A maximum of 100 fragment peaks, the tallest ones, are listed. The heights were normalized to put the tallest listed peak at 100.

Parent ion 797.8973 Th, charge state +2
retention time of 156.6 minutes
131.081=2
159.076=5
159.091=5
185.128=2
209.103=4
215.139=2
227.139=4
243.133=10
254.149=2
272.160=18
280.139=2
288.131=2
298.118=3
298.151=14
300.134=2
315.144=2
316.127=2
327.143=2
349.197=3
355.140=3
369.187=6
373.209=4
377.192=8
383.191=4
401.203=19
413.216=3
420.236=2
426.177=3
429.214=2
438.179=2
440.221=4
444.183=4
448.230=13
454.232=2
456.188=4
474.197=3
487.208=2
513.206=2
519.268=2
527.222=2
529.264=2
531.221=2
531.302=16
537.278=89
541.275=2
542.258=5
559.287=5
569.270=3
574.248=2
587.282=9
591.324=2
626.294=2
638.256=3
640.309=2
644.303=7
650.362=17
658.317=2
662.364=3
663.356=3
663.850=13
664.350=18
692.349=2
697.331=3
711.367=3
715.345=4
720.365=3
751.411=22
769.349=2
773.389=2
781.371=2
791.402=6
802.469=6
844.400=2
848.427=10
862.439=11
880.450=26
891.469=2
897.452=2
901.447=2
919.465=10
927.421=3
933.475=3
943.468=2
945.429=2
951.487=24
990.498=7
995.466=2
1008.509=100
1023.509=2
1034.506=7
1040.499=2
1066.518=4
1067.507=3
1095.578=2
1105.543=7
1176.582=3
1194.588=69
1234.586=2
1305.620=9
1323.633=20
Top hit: SAIEWGAETLPAAHAA
P(correct): 0.99
Alternative assignments: none in contention
Modifications: none; Molecular formula: C71H107N19O23; Calculated monoisotopic mass: 1593.7787 Da; Explained intensity: 74%; Backbone bonds with an ion: 12 of 15; Species: Schaalia odontolytica; Peptide ends: one end was not made by the enzyme
Labelled peaks:
131.081 a2
159.076 b2
159.091 imm(W)
185.128 int(AI)
209.103 int(AH)
215.139 int(TL)
243.133 int(IE)
254.149 b3-H2O
272.160 b3
280.139 y3-H2O
288.131 int(EW-CO)
298.118 int(EW-H2O)
298.151 y3
315.144 int(WGA)
316.127 int(EW)
369.187 y4
373.209 a4
377.192 int(PAAH)
383.191 b4-H2O
401.203 b4
429.214 int(IEW)
440.221 y5
448.230 int(PAAHA)
537.278 y6
559.287 a5
569.270 b5-H2O
587.282 b5
626.294 b6-H2O
644.303 b6
650.362 y7
697.331 b7-H2O
715.345 b7
751.411 y8
862.439 y9-H2O
880.450 y9
927.421 b9-H2O
933.475 y10-H2O
945.429 b9
951.487 y10
990.498 y11-H2O
1008.509 y11
1040.499 b10-H2O
1176.582 y12-H2O
1194.588 y12
1305.620 y13-H2O
1323.633 y13

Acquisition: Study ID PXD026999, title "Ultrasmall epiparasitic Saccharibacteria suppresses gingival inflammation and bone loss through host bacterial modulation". The sample was obtained from Schaalia odontolytica. Proteolysis: trypsin. Which instrument? Orbitrap Fusion.